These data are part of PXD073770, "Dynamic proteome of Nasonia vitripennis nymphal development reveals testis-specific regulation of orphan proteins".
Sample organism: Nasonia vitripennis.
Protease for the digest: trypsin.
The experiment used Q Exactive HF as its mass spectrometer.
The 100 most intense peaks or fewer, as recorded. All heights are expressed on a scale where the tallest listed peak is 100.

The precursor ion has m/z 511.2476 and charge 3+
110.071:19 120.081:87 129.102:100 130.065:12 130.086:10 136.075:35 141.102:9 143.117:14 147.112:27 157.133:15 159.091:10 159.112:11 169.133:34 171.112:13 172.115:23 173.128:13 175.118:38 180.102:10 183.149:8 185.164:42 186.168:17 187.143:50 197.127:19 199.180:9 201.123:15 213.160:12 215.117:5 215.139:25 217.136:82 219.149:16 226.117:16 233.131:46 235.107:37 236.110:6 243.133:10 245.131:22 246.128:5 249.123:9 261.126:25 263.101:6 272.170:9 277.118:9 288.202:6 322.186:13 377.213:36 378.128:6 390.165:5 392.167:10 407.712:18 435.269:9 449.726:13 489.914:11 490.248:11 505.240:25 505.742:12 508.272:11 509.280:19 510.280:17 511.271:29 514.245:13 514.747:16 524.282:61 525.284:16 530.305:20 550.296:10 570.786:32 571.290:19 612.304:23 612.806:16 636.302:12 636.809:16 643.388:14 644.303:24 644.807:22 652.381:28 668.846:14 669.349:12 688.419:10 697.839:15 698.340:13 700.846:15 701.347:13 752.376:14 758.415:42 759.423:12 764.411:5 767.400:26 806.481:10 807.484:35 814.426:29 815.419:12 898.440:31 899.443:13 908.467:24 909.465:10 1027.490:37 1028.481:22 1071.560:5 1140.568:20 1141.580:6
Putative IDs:
#1 MLM(ox)IEMDKFTTR [probable, 95%]
Modifications: oxidation on M3 | Bond coverage: 10 of 11 | Protein match: Tyrosinase copper-binding domain-containing protein (100116823, A0A7M6UVN2) | Location: 521-532 | Measured neutral mass: 1530.721 Da | Order not fixed by the main ion series: none
Fragment matches: immonium F = 120.081, y1 = 175.118, y3-18^2 = 180.102, a2 = 217.136, b2 = 245.131, y3 = 377.213, internal-M(ox)IE = 390.165, b3 = 392.167, y7^2 = 449.726, p-64^3 = 489.914, p-64^3 iso1 = 490.248, p-18^3 = 505.240, y8^2 = 514.245, y8^2 iso1 = 514.747, y4 = 524.282, y4 iso1 = 525.284, y9^2 = 570.786, y9^2 iso1 = 571.290, y10-64^2 = 612.304, y10-64^2 iso1 = 612.806, y10^2 = 644.303, y10^2 iso1 = 644.807, y5 = 652.381, y11-64^2 = 668.846, y11-64^2 iso1 = 669.349, y11^2 = 700.846, y11^2 iso1 = 701.347, y6 = 767.400, y7 = 898.440, y7 iso1 = 899.443, y8 = 1027.490, y9 = 1140.568, y9 iso1 = 1141.580